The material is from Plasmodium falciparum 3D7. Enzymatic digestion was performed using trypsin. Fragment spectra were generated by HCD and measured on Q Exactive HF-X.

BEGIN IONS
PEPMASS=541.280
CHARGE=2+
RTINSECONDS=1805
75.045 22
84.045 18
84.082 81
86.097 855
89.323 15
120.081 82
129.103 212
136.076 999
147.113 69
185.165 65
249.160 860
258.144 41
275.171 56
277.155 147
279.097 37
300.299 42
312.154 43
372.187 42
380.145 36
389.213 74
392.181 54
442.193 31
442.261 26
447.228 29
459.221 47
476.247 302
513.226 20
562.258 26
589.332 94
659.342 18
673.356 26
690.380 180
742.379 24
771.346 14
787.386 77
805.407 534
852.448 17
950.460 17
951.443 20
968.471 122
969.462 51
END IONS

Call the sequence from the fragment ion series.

The precursor at m/z 541.280 with charge 2+ has a neutral mass of 1080.545 Da.

y ladder (C-terminus first), start = water + proton (19.018):
y1 147.113: +128.095 = K
y2 275.171: +128.058 = Q
y3 389.213: +114.042 = N
y4 476.247: +87.034 = S
y5 589.332: +113.085 = L/I
y6 690.380: +101.048 = T
y7 805.407: +115.027 = D
y8 968.471: +163.064 = Y
Step from the last y ion to MH+: 113.08 = L/I

b series, N-terminal end first, starting from the mass of a proton (1.007):
b2 277.155: +276.148 = tentatively L/I + Y, order unknown
b3 392.181: +115.026 = D

We match the spectrum to LYDTISNQK, calculated mass 1080.545 Da. The masses do not tell L from I, so that choice is not read from the ladders.

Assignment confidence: near certain, 99%
Annotation:
m/z 84.045: imm Q-NH3
m/z 84.082: imm K-NH3
m/z 86.097: imm L/I
m/z 129.103: y1-H2O
m/z 136.076: imm Y
m/z 147.113: y1
m/z 249.160: a2
m/z 258.144: y2-NH3
m/z 275.171: y2
m/z 277.155: b2
m/z 279.097: internal YD
m/z 372.187: y3-NH3
m/z 380.145: internal YDT
m/z 389.213: y3
m/z 392.181: b3
m/z 459.221: y4-NH3
m/z 476.247: y4
m/z 589.332: y5
m/z 673.356: y6-NH3
m/z 690.380: y6
m/z 805.407: y7
m/z 950.460: y8-H2O
m/z 951.443: y8-NH3
m/z 968.471: y8